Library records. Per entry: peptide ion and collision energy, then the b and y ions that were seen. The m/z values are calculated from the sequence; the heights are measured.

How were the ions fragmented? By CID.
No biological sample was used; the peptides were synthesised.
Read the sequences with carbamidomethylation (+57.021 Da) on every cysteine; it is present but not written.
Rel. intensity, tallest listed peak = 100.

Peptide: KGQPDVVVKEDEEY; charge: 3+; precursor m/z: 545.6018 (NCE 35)
182.081 / 36 = y1
206.121 / 1 = b4(2+)
263.635 / 1 = b5(2+)
311.124 / 4 = y2
313.169 / 3 = b6(2+)
314.182 / 1 = b3
406.669 / 3 = y6(2+)
411.235 / 1 = b4
412.237 / 10 = b8(2+)
440.166 / 9 = y3
456.203 / 13 = y7(2+)
476.285 / 4 = b9(2+)
505.737 / 7 = y8(2+)
526.262 / 5 = b5
555.193 / 2 = y4
555.272 / 2 = y9(2+)
598.320 / 6 = b11(2+)
612.785 / 3 = y10(2+)
625.330 / 8 = b6
661.312 / 5 = y11(2+)
662.841 / 19 = b12(2+)
684.236 / 17 = y5
724.399 / 5 = b7
725.341 / 4 = y12(2+)
727.362 / 100 = b13(2+)
812.331 / 42 = y6
823.467 / 4 = b8
911.399 / 19 = y7
951.562 / 1 = b9
1080.605 / 1 = b10
1109.536 / 1 = y9

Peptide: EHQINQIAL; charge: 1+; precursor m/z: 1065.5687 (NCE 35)
316.223 / 1 = y3
395.167 / 6 = b3
444.282 / 1 = y4
508.251 / 7 = b4
558.325 / 2 = y5
622.294 / 6 = b5
671.409 / 2 = y6
750.353 / 26 = b6
799.467 / 6 = y7
863.437 / 100 = b7
934.474 / 64 = b8
936.526 / 4 = y8

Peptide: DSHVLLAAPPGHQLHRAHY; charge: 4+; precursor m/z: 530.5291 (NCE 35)
170.566 / 1 = b3(2+)
182.081 / 1 = y1
182.764 / 1 = y4(3+)
203.066 / 1 = b2
228.451 / 1 = y5(3+)
266.145 / 1 = y6(3+)
276.642 / 1 = b5(2+)
308.831 / 1 = y7(3+)
319.140 / 3 = y2
333.184 / 1 = b6(2+)
340.125 / 1 = b3
342.172 / 1 = y5(2+)
368.703 / 5 = b7(2+)
373.525 / 1 = y9(3+)
398.714 / 1 = y6(2+)
399.212 / 1 = b12(3+)
404.222 / 23 = b8(2+)
405.876 / 2 = y10(3+)
452.748 / 7 = b9(2+)
479.593 / 1 = b14(3+)
485.585 / 9 = y13(3+)
501.274 / 1 = b10(2+)
523.280 / 1 = y14(3+)
531.273 / 1 = y8(2+)
546.278 / 1 = y4
552.278 / 4 = b5
559.784 / 3 = y9(2+)
560.974 / 2 = y15(3+)
577.313 / 1 = b16(3+)
593.997 / 1 = y16(3+)
598.315 / 1 = b12(2+)
600.992 / 1 = b17(3+)
608.310 / 50 = y10(2+)
639.683 / 3 = y17(3+)
646.678 / 4 = b18(3+)
656.837 / 100 = y11(2+)
662.344 / 1 = b13(2+)
665.362 / 8 = b6
683.337 / 1 = y5
692.355 / 20 = y12(2+)
727.874 / 15 = y13(2+)
736.399 / 25 = b7
784.416 / 1 = y14(2+)
787.415 / 1 = b15(2+)
796.421 / 1 = y6
807.436 / 46 = b8
840.958 / 1 = y15(2+)
865.466 / 1 = b16(2+)
890.492 / 1 = y16(2+)
900.984 / 1 = b17(2+)
904.489 / 1 = b9
924.480 / 1 = y7
1118.560 / 1 = y9
1215.613 / 1 = y10

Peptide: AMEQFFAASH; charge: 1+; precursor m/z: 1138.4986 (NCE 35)
332.127 / 1 = b3
385.183 / 20 = y4
460.186 / 5 = b4
532.251 / 42 = y5
607.254 / 13 = b5
679.320 / 40 = y6
754.323 / 31 = b6
807.378 / 41 = y7
825.360 / 65 = b7
896.397 / 100 = b8
936.421 / 30 = y8
983.429 / 85 = b9
1067.462 / 5 = y9

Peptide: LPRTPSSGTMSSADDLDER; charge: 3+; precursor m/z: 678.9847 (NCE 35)
211.144 / 1 = b2
266.640 / 2 = y4(2+)
283.176 / 6 = b5(2+)
304.162 / 16 = y2
324.153 / 3 = y5(2+)
367.245 / 6 = b3
370.208 / 3 = b7(2+)
381.667 / 2 = y6(2+)
417.185 / 5 = y7(2+)
419.188 / 25 = y3
449.243 / 33 = b9(2+)
460.701 / 4 = y8(2+)
468.293 / 13 = b4
504.217 / 25 = y9(2+)
514.763 / 43 = b10(2+)
532.273 / 64 = y4
558.279 / 55 = b11(2+)
569.738 / 28 = y10(2+)
601.795 / 29 = b12(2+)
620.262 / 21 = y11(2+)
637.314 / 46 = b13(2+)
647.299 / 69 = y5
648.772 / 19 = y12(2+)
652.378 / 23 = b6
692.288 / 2 = y13(2+)
694.827 / 31 = b14(2+)
735.804 / 4 = y14(2+)
739.410 / 14 = b7
752.341 / 28 = b15(2+)
762.326 / 100 = y6
784.331 / 15 = y15(2+)
796.431 / 14 = b8
808.883 / 33 = b16(2+)
833.364 / 75 = y7
866.396 / 33 = b17(2+)
897.479 / 29 = b9
920.396 / 54 = y8
930.918 / 13 = b18(2+)
961.431 / 4 = y18(2+)
1007.428 / 85 = y9
1028.519 / 17 = b10
1115.551 / 7 = b11
1138.468 / 7 = y10
1239.516 / 2 = y11
1296.537 / 1 = y12

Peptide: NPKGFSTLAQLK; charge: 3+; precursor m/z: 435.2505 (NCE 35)
147.113 / 1 = y1
170.603 / 1 = b3(2+)
199.113 / 1 = b4(2+)
212.103 / 1 = b2
230.150 / 1 = y4(2+)
260.197 / 1 = y2
272.648 / 1 = b5(2+)
286.692 / 4 = y5(2+)
316.164 / 1 = b6(2+)
337.216 / 2 = y6(2+)
340.198 / 1 = b3
366.687 / 3 = b7(2+)
380.732 / 1 = y7(2+)
388.255 / 1 = y3
397.219 / 1 = b4
423.229 / 100 = b8(2+)
454.266 / 1 = y8(2+)
458.748 / 1 = b9(2+)
459.293 / 15 = y4
522.777 / 1 = b10(2+)
544.288 / 1 = b5
546.824 / 1 = y10(2+)
572.377 / 5 = y5
579.319 / 1 = b11(2+)
595.351 / 2 = y11(2+)
631.320 / 1 = b6
673.424 / 1 = y6
732.367 / 3 = b7
760.456 / 1 = y7
845.452 / 1 = b8
964.546 / 1 = y9
1044.547 / 1 = b10

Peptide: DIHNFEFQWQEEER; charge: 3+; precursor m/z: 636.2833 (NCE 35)
217.106 / 1 = y3(2+)
229.118 / 1 = b2
240.614 / 1 = b4(2+)
281.627 / 1 = y4(2+)
304.162 / 10 = y2
314.148 / 1 = b5(2+)
345.656 / 8 = y5(2+)
366.177 / 2 = b3
378.669 / 3 = b6(2+)
433.204 / 23 = y3
438.696 / 56 = y6(2+)
452.203 / 22 = b7(2+)
480.220 / 2 = b4
502.725 / 26 = y7(2+)
516.233 / 76 = b8(2+)
562.247 / 71 = y4
576.259 / 25 = y8(2+)
609.272 / 100 = b9(2+)
627.289 / 10 = b5
640.781 / 1 = y9(2+)
673.302 / 45 = b10(2+)
690.305 / 69 = y5
714.315 / 1 = y10(2+)
737.823 / 24 = b11(2+)
756.331 / 43 = b6
771.336 / 2 = y11(2+)
802.344 / 14 = b12(2+)
839.866 / 2 = y12(2+)
866.866 / 13 = b13(2+)
876.385 / 84 = y6
896.408 / 1 = y13(2+)
903.400 / 25 = b7
1004.443 / 8 = y7
1031.458 / 56 = b8
1151.512 / 1 = y8
1217.537 / 8 = b9
1345.596 / 1 = b10
1474.639 / 1 = b11

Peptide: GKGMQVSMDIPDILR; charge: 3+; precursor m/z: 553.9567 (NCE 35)
175.119 / 1 = y1
186.124 / 2 = b2
201.147 / 1 = y3(2+)
243.145 / 1 = b3
251.626 / 1 = b5(2+)
258.661 / 1 = y4(2+)
288.203 / 1 = y2
301.160 / 1 = b6(2+)
307.187 / 49 = y5(2+)
344.676 / 1 = b7(2+)
363.729 / 5 = y6(2+)
374.186 / 1 = b4
401.287 / 5 = y3
410.196 / 2 = b8(2+)
421.243 / 1 = y7(2+)
467.710 / 7 = b9(2+)
486.763 / 4 = y8(2+)
502.244 / 4 = b5
516.314 / 12 = y4
524.252 / 61 = b10(2+)
530.279 / 4 = y9(2+)
572.778 / 1 = b11(2+)
579.813 / 2 = y10(2+)
601.313 / 6 = b6
613.367 / 100 = y5
630.292 / 1 = b12(2+)
643.842 / 1 = y11(2+)
686.834 / 1 = b13(2+)
688.345 / 2 = b7
709.363 / 1 = y12(2+)
726.451 / 3 = y6
737.873 / 1 = y13(2+)
743.376 / 1 = b14(2+)
819.385 / 2 = b8
841.478 / 6 = y7
934.412 / 7 = b9
972.518 / 1 = y8
1047.496 / 17 = b10
1059.550 / 1 = y9